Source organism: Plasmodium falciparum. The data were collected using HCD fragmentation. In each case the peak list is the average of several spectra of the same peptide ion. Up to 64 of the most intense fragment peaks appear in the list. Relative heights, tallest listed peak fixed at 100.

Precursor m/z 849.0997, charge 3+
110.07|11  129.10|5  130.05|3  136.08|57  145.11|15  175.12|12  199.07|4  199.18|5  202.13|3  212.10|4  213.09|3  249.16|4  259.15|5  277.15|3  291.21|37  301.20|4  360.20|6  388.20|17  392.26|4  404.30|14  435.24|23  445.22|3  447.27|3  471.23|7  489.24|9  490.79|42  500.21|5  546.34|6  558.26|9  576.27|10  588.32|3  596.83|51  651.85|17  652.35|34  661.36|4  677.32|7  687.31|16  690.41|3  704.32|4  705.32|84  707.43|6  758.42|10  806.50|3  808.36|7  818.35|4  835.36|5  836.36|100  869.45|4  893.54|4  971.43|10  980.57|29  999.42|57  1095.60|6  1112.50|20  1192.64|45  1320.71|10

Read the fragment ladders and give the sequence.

Precursor neutral mass is 2544.277 Da (m/z 849.0997, charge state 3+).

In the y series, reading runs from the C-terminus and begins at water plus a proton (19.018):
y1 175.12: +156.10 = R
y3 435.24: +260.12 = a gap that may be L/I + M(+15.99), or P + Y (this step gives no order)
y4 707.43: +272.19 = K(+144.10)
y5 806.50: +99.07 = V
y6 893.54: +87.04 = S
y7 980.57: +87.03 = S
y8 1095.60: +115.03 = D
y9 1192.64: +97.04 = P
y10 1320.71: +128.07 = Q
Beyond the last y ion, up to the whole peptide (MH+): 1224.57 = a gap of unknown composition

b ions: N-terminus first, starting mass one proton (1.007):
b1 202.13: +201.12 = G with the terminal +144.10
b2 259.15: +57.02 = G
b3 388.20: +129.05 = E
b4 489.24: +101.04 = T
b5 576.27: +87.03 = S
b6 705.32: +129.05 = E
b7 836.36: +131.04 = M
b8 999.42: +163.06 = Y
b9 1112.50: +113.08 = L/I

The complement of y 1320.71 lies 113.08 from b 1112.50: L/I

The steps fix [iTRAQ4plex]-GGETSEMYLLQPDSSVK[iTRAQ4plex]{260.12}R, where a mass stands for residues that they leave open. Mass does not tell L from I, so L stands for either.

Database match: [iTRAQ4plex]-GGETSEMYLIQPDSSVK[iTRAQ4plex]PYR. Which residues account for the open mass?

The gap of 260.12 is PY, calculated 260.116.
Calculated mass 2544.277 Da; observed 2544.277 Da.

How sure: near certain, 99%
Annotation: imm Y at 136.08 | intact tag at 145.11 | y_1 at 175.12 | b_1 at 202.13 | internal PD at 213.09 | internal YL-CO at 249.16 | b_2 at 259.15 | internal YL at 277.15 | a_3 at 360.20 | b_3 at 388.20 | y_3 at 435.24 | y_6++ at 447.27 | b_4-H2O at 471.23 | b_4 at 489.24 | y_7++ at 490.79 | internal SSVK[iTRAQ4plex] at 546.34 | b_5-H2O at 558.26 | b_5 at 576.27 | y_9++ at 596.83 | y_10-H2O++ at 651.85 | y_10-NH3++ at 652.35 | a_6 at 677.32 | b_6-H2O at 687.31 | y_4-NH3 at 690.41 | b_6 at 705.32 | y_4 at 707.43 | internal PDSSVK[iTRAQ4plex] at 758.42 | y_5 at 806.50 | a_7 at 808.36 | b_7-H2O at 818.35 | b_7 at 836.36 | y_6 at 893.54 | a_8 at 971.43 | y_7 at 980.57 | b_8 at 999.42 | y_8 at 1095.60 | b_9 at 1112.50 | y_9 at 1192.64 | y_10 at 1320.71